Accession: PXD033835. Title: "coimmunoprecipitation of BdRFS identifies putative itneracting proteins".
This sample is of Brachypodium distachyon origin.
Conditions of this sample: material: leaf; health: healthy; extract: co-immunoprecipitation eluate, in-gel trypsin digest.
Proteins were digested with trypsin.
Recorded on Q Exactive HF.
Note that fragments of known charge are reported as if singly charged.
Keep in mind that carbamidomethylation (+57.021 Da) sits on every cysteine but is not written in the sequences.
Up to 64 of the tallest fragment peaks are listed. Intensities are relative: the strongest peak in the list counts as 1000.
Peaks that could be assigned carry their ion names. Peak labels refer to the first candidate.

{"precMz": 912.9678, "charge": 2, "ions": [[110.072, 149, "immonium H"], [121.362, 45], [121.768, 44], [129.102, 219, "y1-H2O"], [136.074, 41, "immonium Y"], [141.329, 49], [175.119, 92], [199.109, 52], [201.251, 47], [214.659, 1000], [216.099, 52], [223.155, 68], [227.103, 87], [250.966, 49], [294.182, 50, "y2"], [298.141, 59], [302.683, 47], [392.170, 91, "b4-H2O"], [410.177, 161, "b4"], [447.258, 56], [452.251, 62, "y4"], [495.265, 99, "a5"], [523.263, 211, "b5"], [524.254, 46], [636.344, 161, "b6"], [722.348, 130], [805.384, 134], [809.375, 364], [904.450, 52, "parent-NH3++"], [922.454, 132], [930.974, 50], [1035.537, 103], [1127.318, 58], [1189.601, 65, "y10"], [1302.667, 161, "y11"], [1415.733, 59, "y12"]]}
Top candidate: NASHLLKYDSMLGTFK, probability 90%
Modifications: none | Chemical formula: C82H129N21O24S | Calculated monoisotopic mass: 1823.9240 Da | Error: -1.6 ppm | Matched intensity: 36% | From protein: Glyceraldehyde-3-phosphate dehydrogenase (LOC100829538, A0A0Q3LKL4) | Position in protein: 120-135 | Taxon: Brachypodium distachyon | Order not fixed by the main ion series: N1-H4, K7-L12, G13-T14, F15-K16